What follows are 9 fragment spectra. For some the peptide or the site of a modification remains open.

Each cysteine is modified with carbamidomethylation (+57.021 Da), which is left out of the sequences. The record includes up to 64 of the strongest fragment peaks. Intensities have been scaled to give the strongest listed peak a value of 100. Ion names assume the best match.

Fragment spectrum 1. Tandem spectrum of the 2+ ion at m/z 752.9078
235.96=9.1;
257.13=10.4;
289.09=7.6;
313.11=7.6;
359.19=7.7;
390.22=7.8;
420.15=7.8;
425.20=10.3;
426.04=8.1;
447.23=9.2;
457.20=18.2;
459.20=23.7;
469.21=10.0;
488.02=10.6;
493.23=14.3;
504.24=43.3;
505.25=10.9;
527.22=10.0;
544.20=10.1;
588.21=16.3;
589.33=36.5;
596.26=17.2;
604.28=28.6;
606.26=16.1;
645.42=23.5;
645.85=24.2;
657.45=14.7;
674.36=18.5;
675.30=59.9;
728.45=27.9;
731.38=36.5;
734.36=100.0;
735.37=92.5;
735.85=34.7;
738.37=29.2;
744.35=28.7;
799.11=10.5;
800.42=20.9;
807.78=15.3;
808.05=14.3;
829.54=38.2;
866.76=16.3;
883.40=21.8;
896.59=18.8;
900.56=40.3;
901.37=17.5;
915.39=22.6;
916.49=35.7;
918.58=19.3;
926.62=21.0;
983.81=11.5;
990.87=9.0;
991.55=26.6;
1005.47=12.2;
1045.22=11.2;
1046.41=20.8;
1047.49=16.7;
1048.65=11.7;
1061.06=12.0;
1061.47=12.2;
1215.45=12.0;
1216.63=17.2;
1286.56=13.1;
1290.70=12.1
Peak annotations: 289.09 [y3 +AAK] | 459.20 [y5 +IG] | 588.21 [y6 +E] | 829.54 [y9 +AGL] | 900.56 [y10 +A] | 645.42 [y13^2 +LEF] | 457.20 [b4] | 604.28 [b5 +F] | 675.30 [b6 +A] | 916.49 [b9 +AGL] | 1286.56 [b13] | 728.45 [b7-H2O] | 901.37 [y10+i]
Sequence: DVLEFAAGLEIGAAK with an M+1 precursor
Confidence: secure

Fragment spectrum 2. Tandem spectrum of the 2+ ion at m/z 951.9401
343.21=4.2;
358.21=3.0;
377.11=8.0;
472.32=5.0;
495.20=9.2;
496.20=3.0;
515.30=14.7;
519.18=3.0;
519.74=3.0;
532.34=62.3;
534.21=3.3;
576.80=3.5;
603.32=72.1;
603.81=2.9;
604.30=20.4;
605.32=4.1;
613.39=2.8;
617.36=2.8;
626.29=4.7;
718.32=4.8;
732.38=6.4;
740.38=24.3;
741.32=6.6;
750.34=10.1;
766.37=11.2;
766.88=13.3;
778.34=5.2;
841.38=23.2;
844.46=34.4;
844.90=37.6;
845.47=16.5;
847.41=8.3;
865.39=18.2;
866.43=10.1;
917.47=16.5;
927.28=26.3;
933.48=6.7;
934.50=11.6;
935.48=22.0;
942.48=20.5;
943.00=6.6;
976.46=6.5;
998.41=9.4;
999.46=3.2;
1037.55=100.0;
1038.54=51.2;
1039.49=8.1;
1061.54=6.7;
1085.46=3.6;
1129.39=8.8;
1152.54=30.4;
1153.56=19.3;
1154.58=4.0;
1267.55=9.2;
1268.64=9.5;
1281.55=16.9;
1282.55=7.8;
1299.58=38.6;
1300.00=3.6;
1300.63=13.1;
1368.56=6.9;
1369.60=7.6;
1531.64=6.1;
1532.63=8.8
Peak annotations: 377.11 [y3 +AMR] | 603.32 [y5 +PE] | 740.38 [y6 +H] | 841.38 [y7 +T] | 1037.55 [y9 +PV] | 1152.54 [y10 +D] | 576.80 [y10^2] | 1267.55 [y11 +D] | 1368.56 [y12 +T] | 1531.64 [y13 +Y] | 766.37 [y13^2] | 844.46 [y15^2 +GV] | 534.21 [b5] | 750.34 [b7 +TD] | 865.39 [b8 +D] | 1061.54 [b10 +PV] | 1299.58 [b12 +TH] | 617.36 [b6-H2O] | 732.38 [b7-H2O] | 847.41 [b8-H2O] | 1281.55 [b12-H2O] | 343.21 [a4] | 942.48 [parent-H2O^2] | 741.32 [y6+i] | 866.43 [b8+i] | 1038.54 [y9+i] | 1153.56 [y10+i] | 1282.55 [b12-H2O+i]
Sequence: VDGVYTDDPVTHPEAMR with an M+1 precursor
Confidence: secure

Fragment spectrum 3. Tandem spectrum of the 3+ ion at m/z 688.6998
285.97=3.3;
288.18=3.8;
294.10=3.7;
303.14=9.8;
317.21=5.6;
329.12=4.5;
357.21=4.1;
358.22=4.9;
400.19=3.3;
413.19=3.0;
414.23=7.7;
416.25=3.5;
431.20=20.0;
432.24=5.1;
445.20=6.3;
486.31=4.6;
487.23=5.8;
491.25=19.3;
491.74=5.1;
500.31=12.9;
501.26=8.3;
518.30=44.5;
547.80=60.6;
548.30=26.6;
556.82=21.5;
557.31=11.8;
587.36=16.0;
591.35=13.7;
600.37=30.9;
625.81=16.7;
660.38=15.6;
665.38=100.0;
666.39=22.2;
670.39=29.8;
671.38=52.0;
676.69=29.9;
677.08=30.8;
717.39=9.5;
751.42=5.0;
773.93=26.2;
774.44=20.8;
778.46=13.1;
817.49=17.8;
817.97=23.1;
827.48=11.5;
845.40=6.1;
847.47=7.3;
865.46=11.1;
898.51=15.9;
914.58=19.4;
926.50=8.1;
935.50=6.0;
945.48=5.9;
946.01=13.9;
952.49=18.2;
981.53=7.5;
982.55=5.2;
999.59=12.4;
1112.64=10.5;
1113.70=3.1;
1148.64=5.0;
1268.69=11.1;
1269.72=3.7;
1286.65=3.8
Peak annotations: 303.14 [y2 +QR] | 431.20 [y3 +Q] | 518.30 [y4 +S] | 665.38 [y5 +F] | 778.46 [y6 +L] | 865.46 [y7 +S] | 952.49 [y8 +S] | 400.19 [b3 +(carb)-ENL] | 329.12 [b5^2 +RT] | 827.48 [b7 +GL] | 898.51 [b8 +A] | 999.59 [b9 +T] | 1112.64 [b10 +L] | 556.82 [b10^2] | 600.37 [b11^2 +S] | 1286.65 [b12 +S] | 773.93 [b14^2 +LF] | 817.49 [b15^2 +S] | 945.48 [b17^2 +QQ] | 413.19 [y3-H2O] | 847.47 [y7-H2O] | 935.50 [y8-NH3] | 1148.64 [y10-H2O] | 981.53 [b9-H2O] | 491.25 [b9-H2O^2] | 547.80 [b10-H2O^2] | 591.35 [b11-H2O^2] | 1268.69 [b12-H2O] | 500.31 [b9^2 or y4-H2O] | 432.24 [y3+i] | 666.39 [y5+i] | 1113.70 [b10+i] | 1269.72 [b12-H2O+i]
Sequence: (carb)-ENLRTGLATLSSLFSQQR
Confidence: favoured

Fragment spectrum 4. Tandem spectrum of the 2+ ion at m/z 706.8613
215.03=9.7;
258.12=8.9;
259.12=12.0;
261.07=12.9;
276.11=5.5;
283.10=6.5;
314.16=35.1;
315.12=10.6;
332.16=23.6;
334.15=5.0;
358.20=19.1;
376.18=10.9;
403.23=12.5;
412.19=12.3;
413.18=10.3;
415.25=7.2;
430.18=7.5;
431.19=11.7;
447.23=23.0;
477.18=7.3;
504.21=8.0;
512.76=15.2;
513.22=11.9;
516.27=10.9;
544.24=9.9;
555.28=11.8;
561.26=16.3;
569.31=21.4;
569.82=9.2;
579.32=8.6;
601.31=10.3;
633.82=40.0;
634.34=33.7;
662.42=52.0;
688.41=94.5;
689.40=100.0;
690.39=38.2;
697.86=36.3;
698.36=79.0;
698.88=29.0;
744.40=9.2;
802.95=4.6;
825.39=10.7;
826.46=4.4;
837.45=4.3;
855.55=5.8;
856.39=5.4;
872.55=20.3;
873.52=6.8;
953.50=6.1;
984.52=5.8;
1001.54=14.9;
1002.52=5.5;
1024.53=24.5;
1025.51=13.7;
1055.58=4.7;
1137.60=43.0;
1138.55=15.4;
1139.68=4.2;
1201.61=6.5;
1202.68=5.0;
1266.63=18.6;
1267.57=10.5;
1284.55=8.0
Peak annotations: 276.11 [y2 +EK] | 744.40 [y6] | 872.55 [y7 +Q] | 1001.54 [y8 +E] | 1201.61 [y10 +AE] | 601.31 [y10^2] | 283.10 [b3 +PNA] | 412.19 [b4 +E] | 825.39 [b7 +EQR] | 953.50 [b8 +Q] | 1024.53 [b9 +A] | 512.76 [b9^2] | 1137.60 [b10 +L] | 569.31 [b10^2] | 1266.63 [b11 +E] | 633.82 [b11^2] | 258.12 [y2-H2O] | 259.12 [y2-NH3] | 855.55 [y7-NH3] | 984.52 [y8-NH3] | 513.22 [a5] | 697.86 [parent-H2O^2] | 826.46 [b7+i] | 873.52 [y7+i] | 1002.52 [y8+i] | 1025.51 [b9+i] | 1138.55 [b10+i] | 1202.68 [y10+i] | 1267.57 [b11+i]
Sequence: PNAEEQRQALEK
Confidence: secure

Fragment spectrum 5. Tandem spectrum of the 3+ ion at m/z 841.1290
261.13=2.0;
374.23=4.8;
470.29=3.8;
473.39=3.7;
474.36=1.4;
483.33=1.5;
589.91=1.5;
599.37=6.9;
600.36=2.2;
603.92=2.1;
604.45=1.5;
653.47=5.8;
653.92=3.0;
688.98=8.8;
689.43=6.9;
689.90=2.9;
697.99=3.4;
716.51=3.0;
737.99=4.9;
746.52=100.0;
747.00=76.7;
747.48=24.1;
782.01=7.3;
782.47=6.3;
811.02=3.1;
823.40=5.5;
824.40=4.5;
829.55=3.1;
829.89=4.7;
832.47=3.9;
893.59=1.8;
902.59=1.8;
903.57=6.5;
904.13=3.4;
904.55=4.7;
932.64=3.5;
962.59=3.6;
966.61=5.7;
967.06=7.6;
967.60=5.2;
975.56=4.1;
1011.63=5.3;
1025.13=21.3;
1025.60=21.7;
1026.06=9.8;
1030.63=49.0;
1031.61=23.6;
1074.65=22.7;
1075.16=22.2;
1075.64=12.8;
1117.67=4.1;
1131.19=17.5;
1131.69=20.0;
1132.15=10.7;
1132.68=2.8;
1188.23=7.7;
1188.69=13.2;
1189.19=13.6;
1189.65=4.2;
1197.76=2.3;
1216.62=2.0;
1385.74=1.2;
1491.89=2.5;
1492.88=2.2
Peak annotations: 261.13 [y2 +NK] | 374.23 [y3 +L] | 473.39 [y4 +V] | 716.51 [y7 +GSV] | 902.59 [y9 +GE] | 1030.63 [y11 +AG] | 1216.62 [y13 +AN(deam)] | 470.29 [b4] | 599.37 [b5 +E] | 653.47 [b11^2] | 688.98 [b12^2 +A] | 1491.89 [b13 +N(deam)] | 746.52 [b13^2] | 782.01 [b14^2 +A] | 903.57 [b17^2 +GGE] | 975.56 [b19^2 +GS] | 1025.13 [b20^2 +V] | 1074.65 [b21^2 +V] | 1131.19 [b22^2 +L] | 1188.23 [b23^2 +N] | 966.61 [b19-H2O^2] | 474.36 [y4+i] | 600.36 [b5+i] | 1031.61 [y11+i] | 1492.88 [b13+i]
Sequence: RAIEEPLRQIVAN(deam)AGGEGSVVLNK
Confidence: probable

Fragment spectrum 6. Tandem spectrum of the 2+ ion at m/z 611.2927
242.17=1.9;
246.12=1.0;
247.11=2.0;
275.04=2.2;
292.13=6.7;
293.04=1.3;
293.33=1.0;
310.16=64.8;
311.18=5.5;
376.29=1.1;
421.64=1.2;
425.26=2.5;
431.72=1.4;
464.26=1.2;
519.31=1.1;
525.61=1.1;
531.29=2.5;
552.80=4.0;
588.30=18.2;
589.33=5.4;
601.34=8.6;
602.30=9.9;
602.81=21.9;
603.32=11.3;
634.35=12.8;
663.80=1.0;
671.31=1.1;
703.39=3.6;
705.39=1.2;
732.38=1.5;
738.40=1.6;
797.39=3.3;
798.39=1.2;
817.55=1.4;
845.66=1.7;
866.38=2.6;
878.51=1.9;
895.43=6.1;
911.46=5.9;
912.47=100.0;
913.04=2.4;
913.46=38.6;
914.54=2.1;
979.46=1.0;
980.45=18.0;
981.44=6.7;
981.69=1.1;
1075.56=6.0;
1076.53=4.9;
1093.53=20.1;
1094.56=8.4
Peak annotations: 310.16 [y2 +YK] | 425.26 [y3 +D] | 588.30 [y4 +Y] | 703.39 [y5 +N(deam)] | 866.38 [y6 +Y] | 980.45 [y7 +N] | 1093.53 [y8 +L] | 519.31 [b4] | 634.35 [b5 +N(deam)] | 797.39 [b6 +Y] | 912.47 [b7 +D] | 292.13 [y2-H2O] | 895.43 [b7-NH3] | 602.30 [parent-H2O^2] | 589.33 [y4+i] | 798.39 [b6+i] | 981.44 [y7+i] | 1094.56 [y8+i]
Sequence: KLNYN(deam)YDYK
Confidence: secure

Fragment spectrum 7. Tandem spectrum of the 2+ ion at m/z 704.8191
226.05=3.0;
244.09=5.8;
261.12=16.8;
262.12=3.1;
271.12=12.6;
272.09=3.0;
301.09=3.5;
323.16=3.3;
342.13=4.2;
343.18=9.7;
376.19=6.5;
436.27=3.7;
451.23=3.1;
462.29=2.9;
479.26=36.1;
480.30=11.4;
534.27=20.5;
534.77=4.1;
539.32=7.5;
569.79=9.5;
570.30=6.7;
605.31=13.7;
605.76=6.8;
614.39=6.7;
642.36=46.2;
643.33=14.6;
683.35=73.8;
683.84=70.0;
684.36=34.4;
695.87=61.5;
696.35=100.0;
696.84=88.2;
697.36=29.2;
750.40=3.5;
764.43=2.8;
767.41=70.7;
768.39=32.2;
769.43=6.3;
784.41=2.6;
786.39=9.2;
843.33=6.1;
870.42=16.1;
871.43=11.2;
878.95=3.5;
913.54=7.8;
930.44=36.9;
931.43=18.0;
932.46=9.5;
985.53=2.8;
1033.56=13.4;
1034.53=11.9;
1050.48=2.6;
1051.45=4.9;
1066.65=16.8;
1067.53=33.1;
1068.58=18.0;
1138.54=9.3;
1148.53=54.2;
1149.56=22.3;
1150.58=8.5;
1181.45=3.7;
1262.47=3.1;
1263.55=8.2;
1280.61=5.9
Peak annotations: 261.12 [y2 +NK] | 376.19 [y3 +D] | 539.32 [y4 +Y] | 767.41 [y6 +PM] | 930.44 [y7 +Y] | 1067.53 [y8 +H] | 534.27 [y8^2] | 1138.54 [y9 +A] | 569.79 [y9^2] | 605.31 [y10^2 +A] | 271.12 [b3 +(carb)-GVA] | 342.13 [b4 +A] | 479.26 [b5 +H] | 642.36 [b6 +Y] | 870.42 [b8 +PM] | 1033.56 [b9 +Y] | 1148.53 [b10 +D] | 1262.47 [b11 +N] | 244.09 [y2-NH3] | 750.40 [y6-NH3] | 913.54 [y7-NH3] | 1050.48 [y8-NH3] | 462.29 [b5-NH3] | 451.23 [a5] | 614.39 [a6] | 695.87 [parent-H2O^2] | 480.30 [b5+i] | 643.33 [b6+i] | 768.39 [y6+i] | 871.43 [b8+i] | 931.43 [y7+i] | 1068.58 [y8+i] | 1149.56 [b10+i]
Sequence: (carb)-GVAAHYPMYDNK
Confidence: probable

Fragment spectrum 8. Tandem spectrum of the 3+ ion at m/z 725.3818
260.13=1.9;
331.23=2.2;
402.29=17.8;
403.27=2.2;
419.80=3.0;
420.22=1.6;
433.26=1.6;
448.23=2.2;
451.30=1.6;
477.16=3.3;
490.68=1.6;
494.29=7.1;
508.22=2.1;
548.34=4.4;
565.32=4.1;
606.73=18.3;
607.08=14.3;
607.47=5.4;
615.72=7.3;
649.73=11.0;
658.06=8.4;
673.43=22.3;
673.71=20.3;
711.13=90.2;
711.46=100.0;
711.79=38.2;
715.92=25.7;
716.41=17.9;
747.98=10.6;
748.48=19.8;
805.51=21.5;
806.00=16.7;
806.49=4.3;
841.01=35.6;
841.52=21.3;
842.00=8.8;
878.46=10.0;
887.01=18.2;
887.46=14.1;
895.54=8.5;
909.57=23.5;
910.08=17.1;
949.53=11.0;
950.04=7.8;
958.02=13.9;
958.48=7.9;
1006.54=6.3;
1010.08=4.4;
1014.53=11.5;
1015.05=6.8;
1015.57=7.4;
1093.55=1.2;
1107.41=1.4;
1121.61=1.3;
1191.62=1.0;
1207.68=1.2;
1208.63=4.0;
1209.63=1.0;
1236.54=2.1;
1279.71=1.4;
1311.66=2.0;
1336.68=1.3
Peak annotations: 331.23 [y3 +ALK] | 402.29 [y4 +A] | 419.80 [y8^2] | 895.54 [y9 +G] | 448.23 [y9^2] | 747.98 [y15^2] | 805.51 [y16^2 +D] | 841.01 [y17^2 +A] | 909.57 [y18^2 +H] | 606.73 [y18^3] | 649.73 [y19^3 +E] | 673.43 [y20^3 +A] | 494.29 [b4] | 565.32 [b5 +A] | 1208.63 [b11] | 1279.71 [b12 +A] | 1336.68 [b13 +G] | 887.01 [b17^2] | 958.02 [b19^2 +AA] | 1014.53 [b20^2 +L] | 403.27 [y4+i] | 1209.63 [b11+i]
Sequence: (carb)-IAEHADLSRTAAGHALDAALK
Confidence: probable

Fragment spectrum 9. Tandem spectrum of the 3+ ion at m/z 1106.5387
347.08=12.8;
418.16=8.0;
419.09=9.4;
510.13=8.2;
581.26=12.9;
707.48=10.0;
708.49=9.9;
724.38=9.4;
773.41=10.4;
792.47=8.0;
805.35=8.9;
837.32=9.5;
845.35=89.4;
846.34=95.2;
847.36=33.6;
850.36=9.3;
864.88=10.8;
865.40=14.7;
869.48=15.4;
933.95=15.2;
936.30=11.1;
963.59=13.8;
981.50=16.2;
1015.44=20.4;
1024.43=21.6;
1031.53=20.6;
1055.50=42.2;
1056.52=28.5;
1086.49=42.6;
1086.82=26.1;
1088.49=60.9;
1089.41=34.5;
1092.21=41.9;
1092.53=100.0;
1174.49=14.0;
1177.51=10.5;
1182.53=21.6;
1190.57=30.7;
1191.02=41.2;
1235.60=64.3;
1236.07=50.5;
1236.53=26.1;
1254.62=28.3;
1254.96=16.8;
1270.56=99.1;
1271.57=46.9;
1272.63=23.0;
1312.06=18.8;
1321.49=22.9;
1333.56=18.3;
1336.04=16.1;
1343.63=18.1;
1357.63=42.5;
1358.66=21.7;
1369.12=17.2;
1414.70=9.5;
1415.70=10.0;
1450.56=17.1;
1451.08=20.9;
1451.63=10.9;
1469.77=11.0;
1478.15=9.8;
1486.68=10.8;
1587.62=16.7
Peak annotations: 1015.44 [y9] | 1270.56 [y12 +PAS] | 1357.63 [y13 +S] | 805.35 [y15^2 +NH] | 936.30 [y17^2 +DF] | 1191.02 [y22^2] | 1254.62 [y23^2 +K] | 1312.06 [y24^2 +D] | 1369.12 [y25^2 +N] | 1451.08 [y26^2 +Y] | 1486.68 [y27^2 +A] | 347.08 [b3 +(carb)-GVF] | 418.16 [b4 +A] | 581.26 [b5 +Y] | 846.34 [b15-H2O^2] | 724.38 [b13^2 or y20^3] | 1024.43 [b18^2 or b28^3] | 1271.57 [y12+i] | 1358.66 [y13+i]
Sequence: (carb)-GVFAYNDKPLVSIDFNHSPASSTYESSLTK
Confidence: uncertain

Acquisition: The sample was taken from Acidithiobacillus caldus. Part of a biomining project studying planktonic and mineral-attached (biofilm) cells of acidophilic bacteria during chalcopyrite bioleaching, alone or in combinations and inoculation orders. This dataset holds proteomes of planktonic Acidithiobacillus caldus cells. The digesting enzyme was trypsin. MS/MS acquired on LTQ Orbitrap Elite. Fragment tolerance: 0.5 m/z.